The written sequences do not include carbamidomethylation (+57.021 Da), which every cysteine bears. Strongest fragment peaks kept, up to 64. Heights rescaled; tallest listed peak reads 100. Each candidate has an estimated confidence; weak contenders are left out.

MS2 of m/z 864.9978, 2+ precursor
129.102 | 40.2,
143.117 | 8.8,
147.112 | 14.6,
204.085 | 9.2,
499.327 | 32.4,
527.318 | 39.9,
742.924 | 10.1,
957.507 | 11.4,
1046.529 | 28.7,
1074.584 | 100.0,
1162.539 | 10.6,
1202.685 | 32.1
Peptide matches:
* KIDAVKPVGEVFEAVK (60%)
Neutral mass: 1727.981 Da
Peak labels: 1074.584 (y(10)); 129.102 (y(1)-H2O); 527.318 (b(5)); 499.327 (a(5)); 1202.685 (y(11)); 147.112 (y(1))

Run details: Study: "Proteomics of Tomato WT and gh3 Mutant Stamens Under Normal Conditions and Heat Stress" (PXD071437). The sample was prepared from Solanum lycopersicum. Conditions of this sample: strain: Micro-Tom; material: stamens from 10 mm floral buds. Digestion of the proteins employed trypsin. For these measurements the instrument was Q Exactive.